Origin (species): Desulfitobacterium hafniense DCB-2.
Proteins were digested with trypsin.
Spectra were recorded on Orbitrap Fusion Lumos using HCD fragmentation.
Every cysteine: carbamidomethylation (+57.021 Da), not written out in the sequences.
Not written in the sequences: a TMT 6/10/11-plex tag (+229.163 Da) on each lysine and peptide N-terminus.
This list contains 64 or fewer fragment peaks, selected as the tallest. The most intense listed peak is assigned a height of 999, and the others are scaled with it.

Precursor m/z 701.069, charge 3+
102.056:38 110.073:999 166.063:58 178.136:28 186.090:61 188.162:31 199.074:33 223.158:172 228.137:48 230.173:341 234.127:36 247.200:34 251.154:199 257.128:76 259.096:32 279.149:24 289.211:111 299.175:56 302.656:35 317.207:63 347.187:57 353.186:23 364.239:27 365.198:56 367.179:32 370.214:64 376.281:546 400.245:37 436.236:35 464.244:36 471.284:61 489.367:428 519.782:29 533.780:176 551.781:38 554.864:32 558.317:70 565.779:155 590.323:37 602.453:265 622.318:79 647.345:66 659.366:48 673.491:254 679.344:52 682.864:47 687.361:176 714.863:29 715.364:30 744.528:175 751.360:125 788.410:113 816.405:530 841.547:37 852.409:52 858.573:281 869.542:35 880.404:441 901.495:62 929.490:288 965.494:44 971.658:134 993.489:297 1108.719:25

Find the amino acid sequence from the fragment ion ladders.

The precursor at m/z 701.069, charge 3+, has a neutral mass of 2100.185 Da.

The y ladder begins at 19.018 (water plus a proton) and is read from the C-terminus:
y1 376.281: +357.263 = K(+229.16)
y2 489.367: +113.086 = L/I
y3 602.453: +113.086 = L/I
y4 673.491: +71.038 = A
y5 744.528: +71.037 = A
y6 858.573: +114.045 = N
y7 971.658: +113.085 = L/I
y8 1108.719: +137.061 = H
Last y ion to MH+: 992.47 = residues not identified by this step

b series, N-terminal end first, starting from the mass of a proton (1.007):
b1 317.207: +316.200 = S with the terminal +229.16
b2 464.244: +147.037 = M(+15.99)
b4 622.318: +158.074 = a gap, perhaps A + S, or G + T
b5 751.360: +129.042 = E
b6 880.404: +129.044 = E
b7 993.489: +113.085 = L/I

Together the steps give SM(+15.99)(158.074 Da)EELHLNAALLK, with each open stretch written as its mass. Leu and Ile weigh the same, so both are written L.

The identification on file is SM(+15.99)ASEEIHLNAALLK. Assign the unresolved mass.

- AS: calculated 158.069, observed 158.074
Whole peptide: calculated 2100.165 Da, measured 2100.185.

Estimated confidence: 99%
Interpreted peaks:
* 102.056 = immonium E
* 110.073 = immonium H
* 186.090 = internal-NA
* 223.158 = internal-IH-CO
* 228.137 = internal-LN
* 230.173 = intact tag
* 251.154 = internal-IH
* 257.128 = internal-NAA
* 259.096 = internal-EE
* 289.211 = a1
* 299.175 = internal-LNA
* 317.207 = b1
* 364.239 = internal-IHL
* 365.198 = internal-HLN
* 370.214 = internal-LNAA
* 376.281 = y1
* 400.245 = b2-CH4SO
* 436.236 = internal-HLNA
* 464.244 = b2
* 471.284 = b3-CH4SO
* 489.367 = y2
* 554.864 = y8++
* 558.317 = b4-CH4SO
* 565.779 = b8++
* 602.453 = y3
* 622.318 = b4
* 673.491 = y4
* 679.344 = b10++
* 687.361 = b5-CH4SO
* 714.863 = b11++
* 715.364 = b11++ iso1
* 744.528 = y5
* 751.360 = b5
* 816.405 = b6-CH4SO
* 841.547 = y6-NH3
* 852.409 = a6
* 858.573 = y6
* 880.404 = b6
* 929.490 = b7-CH4SO
* 965.494 = a7
* 971.658 = y7
* 993.489 = b7
* 1108.719 = y8